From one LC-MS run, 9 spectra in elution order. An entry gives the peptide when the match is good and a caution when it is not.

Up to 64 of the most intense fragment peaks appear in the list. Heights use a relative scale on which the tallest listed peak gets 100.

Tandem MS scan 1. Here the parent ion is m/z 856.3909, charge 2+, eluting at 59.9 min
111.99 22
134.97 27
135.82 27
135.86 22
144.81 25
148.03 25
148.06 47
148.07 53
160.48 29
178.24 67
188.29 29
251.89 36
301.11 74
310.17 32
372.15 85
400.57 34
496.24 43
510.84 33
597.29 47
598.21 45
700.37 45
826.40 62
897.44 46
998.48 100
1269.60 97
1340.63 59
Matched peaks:
998.48 → y9
1269.60 → y12
372.15 → b4
301.11 → b3
826.40 → y7
1340.63 → y13
597.29 → y5
897.44 → y8
598.21 → b7-NH3
496.24 → y4
310.17 → y2
Match: DANAAGDVTATQTN[+0.9840]AYK (confidence 90%)
Chemical formula: C70H110N20O30
Cleavages seen: 9 of 16

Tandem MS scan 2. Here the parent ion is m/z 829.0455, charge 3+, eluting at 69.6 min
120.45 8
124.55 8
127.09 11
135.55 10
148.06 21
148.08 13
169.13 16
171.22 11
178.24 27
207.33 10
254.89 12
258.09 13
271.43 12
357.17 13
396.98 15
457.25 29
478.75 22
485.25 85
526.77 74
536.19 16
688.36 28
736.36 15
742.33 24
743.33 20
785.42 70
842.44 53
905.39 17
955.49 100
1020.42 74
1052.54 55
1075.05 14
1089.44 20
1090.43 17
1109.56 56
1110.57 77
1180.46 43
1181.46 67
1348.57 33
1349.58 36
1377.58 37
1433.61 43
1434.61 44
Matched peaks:
955.49 → y10
485.25 → b5
1110.57 → y12 isotope
526.77 → y11 2+
1020.42 → b9
785.42 → y8
1109.56 → y12
1052.54 → y11
842.44 → y9
1434.61 → b13 isotope
1180.46 → b10
1433.61 → b13
457.25 → a5
688.36 → y7
742.33 → b7
905.39 → b8
258.09 → int. PC[+57.0215]
Match: RDAAAPC[+57.0215]YDC[+57.0215]PVGPP[+15.9949]GPP[+15.9949]GNIGSK (confidence 40%)

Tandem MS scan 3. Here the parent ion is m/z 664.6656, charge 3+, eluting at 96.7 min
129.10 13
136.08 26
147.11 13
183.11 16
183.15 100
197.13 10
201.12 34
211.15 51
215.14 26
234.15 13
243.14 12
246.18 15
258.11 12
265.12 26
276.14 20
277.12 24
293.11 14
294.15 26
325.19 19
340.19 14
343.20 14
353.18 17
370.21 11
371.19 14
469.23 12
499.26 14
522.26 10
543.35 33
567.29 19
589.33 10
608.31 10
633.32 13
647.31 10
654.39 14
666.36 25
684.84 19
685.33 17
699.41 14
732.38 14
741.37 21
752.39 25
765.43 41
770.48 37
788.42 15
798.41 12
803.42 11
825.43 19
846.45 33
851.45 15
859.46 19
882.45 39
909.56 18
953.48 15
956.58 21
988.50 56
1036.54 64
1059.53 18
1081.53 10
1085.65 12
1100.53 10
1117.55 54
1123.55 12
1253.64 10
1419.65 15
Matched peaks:
882.45 → y15 2+
201.12 → a2
136.08 → imm Y
752.39 → y6
825.43 → y14 2+
851.45 → y7
246.18 → y2
147.11 → y1
129.10 → y1-H2O
1123.55 → b10-H2O
589.33 → y5
Match: EVNSERPVTEVYEDVVK (confidence 90%)
Chemical formula: C86H138N22O32
Cleavages seen: 7 of 16

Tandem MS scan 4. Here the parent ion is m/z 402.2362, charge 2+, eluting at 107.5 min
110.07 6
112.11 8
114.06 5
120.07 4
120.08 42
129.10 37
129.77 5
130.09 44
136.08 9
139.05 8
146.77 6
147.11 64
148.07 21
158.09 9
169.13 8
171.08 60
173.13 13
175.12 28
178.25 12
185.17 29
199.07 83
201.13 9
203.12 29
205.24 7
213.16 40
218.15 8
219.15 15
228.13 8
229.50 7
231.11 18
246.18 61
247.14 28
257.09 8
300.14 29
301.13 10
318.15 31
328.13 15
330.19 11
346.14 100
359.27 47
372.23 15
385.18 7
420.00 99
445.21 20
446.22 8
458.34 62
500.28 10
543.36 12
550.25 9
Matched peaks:
346.14 → b3
199.07 → b2
147.11 → y1
458.34 → y4
246.18 → y2
171.08 → a2
359.27 → y3
130.09 → y1-NH3
120.08 → imm F
213.16 → int. VL
129.10 → y1-H2O
318.15 → a3
185.17 → int. VL-CO
247.14 → int. FV
445.21 → b4
328.13 → b3-H2O
219.15 → int. FV-CO
114.06 → a1
Match: [+26.0157]-DGFVLVK (confidence 85%)
Cleavages seen: 5 of 6

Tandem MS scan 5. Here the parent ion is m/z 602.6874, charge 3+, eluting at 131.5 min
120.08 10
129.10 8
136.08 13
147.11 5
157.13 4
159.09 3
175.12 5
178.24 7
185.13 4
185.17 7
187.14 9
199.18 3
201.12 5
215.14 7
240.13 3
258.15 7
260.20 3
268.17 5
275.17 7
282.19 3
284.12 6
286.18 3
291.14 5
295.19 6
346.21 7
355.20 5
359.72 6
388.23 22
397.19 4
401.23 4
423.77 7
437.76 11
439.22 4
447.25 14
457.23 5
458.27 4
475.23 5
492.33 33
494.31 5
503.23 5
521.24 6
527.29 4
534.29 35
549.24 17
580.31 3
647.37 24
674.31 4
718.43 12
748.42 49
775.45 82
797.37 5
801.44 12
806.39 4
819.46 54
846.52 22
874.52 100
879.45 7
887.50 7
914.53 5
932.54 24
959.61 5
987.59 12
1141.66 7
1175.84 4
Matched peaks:
874.52 → b8
775.45 → b7
819.46 → y8
748.42 → y7
534.29 → y5
492.33 → b4
932.54 → y9
647.37 → y6
388.23 → b7 2+
846.52 → a8
447.25 → y4
801.44 → y8-H2O
987.59 → b9
718.43 → b6
437.76 → b8 2+
187.14 → int. TI-CO
129.10 → y1-H2O
258.15 → y2-NH3
346.21 → y3
275.17 → y2
215.14 → int. TI
284.12 → int. PEG
295.19 → b5 2+
359.72 → b6 2+
914.53 → y9-H2O
147.11 → y1
268.17 → int. IAT-H2O
494.31 → b9 2+
201.12 → int. IS
401.23 → y8-H2O 2+
157.13 → int. IA-CO
185.13 → int. IA
286.18 → int. IAT
282.19 → b2
Match: [+26.0157]-RVPLPEGVIATISTAQK (confidence 75%)

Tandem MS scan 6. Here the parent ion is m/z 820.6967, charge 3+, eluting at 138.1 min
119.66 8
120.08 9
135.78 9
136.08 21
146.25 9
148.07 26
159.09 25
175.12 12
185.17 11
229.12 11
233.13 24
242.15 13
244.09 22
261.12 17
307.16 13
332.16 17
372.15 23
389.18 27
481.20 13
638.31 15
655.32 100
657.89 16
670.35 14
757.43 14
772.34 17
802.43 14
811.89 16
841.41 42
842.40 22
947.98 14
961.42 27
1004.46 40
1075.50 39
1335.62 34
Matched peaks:
655.32 → y5
841.41 → y6
1004.46 → y7
1075.50 → y8
1335.62 → y10
159.09 → imm W
233.13 → int. PY-CO
372.15 → b3
244.09 → b2
136.08 → imm Y
261.12 → int. PY
332.16 → int. PYA
175.12 → y1
Match: DQQVATM[+15.9949]GYNPYAYWPYYGR selected as M+1 (confidence 90%)
Chemical formula: C114H151N27O33S
Cleavages seen: 8 of 19

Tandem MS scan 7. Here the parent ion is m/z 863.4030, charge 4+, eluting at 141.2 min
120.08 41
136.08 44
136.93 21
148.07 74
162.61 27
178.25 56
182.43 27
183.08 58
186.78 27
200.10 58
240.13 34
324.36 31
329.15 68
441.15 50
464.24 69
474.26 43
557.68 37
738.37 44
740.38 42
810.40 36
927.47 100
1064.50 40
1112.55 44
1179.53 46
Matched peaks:
927.47 → y9
464.24 → y9 2+
329.15 → b3
200.10 → b2
183.08 → b2-NH3
1112.55 → y11
120.08 → imm F
Match: AQEAFSN[+0.9840]GDFDTALTHFTAAIEANPGSAM[+15.9949]LHAK (confidence 55%)

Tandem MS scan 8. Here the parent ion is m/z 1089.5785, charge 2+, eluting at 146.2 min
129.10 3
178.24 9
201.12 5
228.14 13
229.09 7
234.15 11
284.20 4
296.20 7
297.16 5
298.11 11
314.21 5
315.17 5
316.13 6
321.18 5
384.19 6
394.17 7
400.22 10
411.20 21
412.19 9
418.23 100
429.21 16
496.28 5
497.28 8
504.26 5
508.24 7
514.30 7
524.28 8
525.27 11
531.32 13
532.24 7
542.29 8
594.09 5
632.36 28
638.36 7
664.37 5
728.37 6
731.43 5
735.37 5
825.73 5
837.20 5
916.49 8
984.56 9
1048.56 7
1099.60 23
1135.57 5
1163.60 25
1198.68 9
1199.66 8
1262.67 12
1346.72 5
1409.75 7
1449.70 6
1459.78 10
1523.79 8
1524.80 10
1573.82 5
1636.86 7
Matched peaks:
418.23 → y4
632.36 → y6
1163.60 → y11
1099.60 → y11-CH4SO
411.20 → b4-H2O
429.21 → b4
228.14 → b2
531.32 → y5
1262.67 → y12
298.11 → int. NNS-H2O
234.15 → y2
525.27 → b5-NH3
400.22 → y4-H2O
1459.78 → y14-CH4SO
1524.80 → y14 isotope
1198.68 → y12-CH4SO
412.19 → b4-NH3
542.29 → b5
1523.79 → y14
524.28 → b5-H2O
916.49 → b8
1636.86 → y15
514.30 → a5
296.20 → int. SLL-H2O
638.36 → b6-NH3
229.09 → int. NN
1409.75 → y13
1048.56 → y10
316.13 → int. NNS
731.43 → y7
321.18 → y3
297.16 → int. NSL-H2O
315.17 → int. NSL
314.21 → int. SLL
201.12 → int. SL
129.10 → y1-H2O
Match: INNSLLNFVN[+0.9840]GM[+15.9949]LVTLPSSK (confidence 95%)
Chemical formula: C96H160N24O31S
Cleavages seen: 14 of 19

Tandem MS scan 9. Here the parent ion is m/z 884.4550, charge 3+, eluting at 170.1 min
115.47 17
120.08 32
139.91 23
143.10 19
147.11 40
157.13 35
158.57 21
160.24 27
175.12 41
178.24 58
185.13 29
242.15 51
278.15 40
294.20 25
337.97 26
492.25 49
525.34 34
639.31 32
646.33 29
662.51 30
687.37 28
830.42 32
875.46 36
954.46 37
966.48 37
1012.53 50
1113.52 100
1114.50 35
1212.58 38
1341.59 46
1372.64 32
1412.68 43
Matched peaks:
1113.52 → y9
242.15 → int. IQ
1012.53 → b9
492.25 → y4
1341.59 → y11
278.15 → y2
147.11 → y1
1212.58 → y10
157.13 → a2
525.34 → b5
639.31 → y5
120.08 → imm F
185.13 → b2
Match: AIIQVQETELLAEVC[+57.0215]NTVFDVMK selected as M+1 (confidence 90%)
Chemical formula: C116H192N28O38S2
Cleavages seen: 10 of 22

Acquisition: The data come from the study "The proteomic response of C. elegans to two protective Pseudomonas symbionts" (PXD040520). This sample is of Caenorhabditis elegans origin. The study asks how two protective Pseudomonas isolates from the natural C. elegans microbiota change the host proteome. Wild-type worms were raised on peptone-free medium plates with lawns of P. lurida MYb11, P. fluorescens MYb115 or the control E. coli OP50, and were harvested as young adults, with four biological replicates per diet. Sample conditions: material: whole body; genotype: wild type; treatment: Escherichia coli OP50 (control); time: 12 h post L4 (young adult); medium: peptone-free medium plates. The proteins were cleaved with trypsin. The peptide ions were fragmented by HCD; the mass spectrometer was Orbitrap Fusion Lumos.